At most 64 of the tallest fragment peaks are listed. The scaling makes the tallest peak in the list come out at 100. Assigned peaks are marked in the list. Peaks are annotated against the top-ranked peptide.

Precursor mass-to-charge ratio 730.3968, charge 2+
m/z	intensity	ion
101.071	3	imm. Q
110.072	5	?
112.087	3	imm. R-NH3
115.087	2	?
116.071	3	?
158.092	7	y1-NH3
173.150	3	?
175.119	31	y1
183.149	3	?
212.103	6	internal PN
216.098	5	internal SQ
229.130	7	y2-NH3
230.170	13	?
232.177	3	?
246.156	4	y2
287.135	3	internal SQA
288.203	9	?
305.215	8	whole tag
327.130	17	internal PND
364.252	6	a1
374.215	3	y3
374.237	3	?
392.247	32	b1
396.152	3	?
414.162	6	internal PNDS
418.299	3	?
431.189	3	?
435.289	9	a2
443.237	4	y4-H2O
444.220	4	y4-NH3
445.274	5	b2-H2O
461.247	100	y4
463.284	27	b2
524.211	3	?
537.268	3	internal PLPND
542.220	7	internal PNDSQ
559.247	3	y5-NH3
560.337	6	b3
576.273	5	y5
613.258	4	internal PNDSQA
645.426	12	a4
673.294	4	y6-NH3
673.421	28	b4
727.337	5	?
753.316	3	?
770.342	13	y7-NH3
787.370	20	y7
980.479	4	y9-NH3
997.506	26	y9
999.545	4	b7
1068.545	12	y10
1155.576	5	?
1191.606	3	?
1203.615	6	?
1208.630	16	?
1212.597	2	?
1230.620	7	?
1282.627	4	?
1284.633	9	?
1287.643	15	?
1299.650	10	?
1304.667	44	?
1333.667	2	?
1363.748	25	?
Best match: [TMTpro]-SAPLPNDSQAR, probability 99%
Modifications: a TMTpro tag on the N-terminus
Theoretical neutral mass: 1458.7751 Da
Precursor mass error: +2.7 ppm
Bond coverage: 9 of 10
Protein match: Phosphatidylinositol 5-phosphate 4-kinase type-2 alpha (PIP4K2A, P48426)
Organism: Homo sapiens
Residues whose order the peaks leave open: P5-N6

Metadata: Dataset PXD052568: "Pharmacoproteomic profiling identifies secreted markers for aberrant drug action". The sample was taken from Homo sapiens. Sample conditions: strain: HepaRG. Cleavage enzyme: trypsin.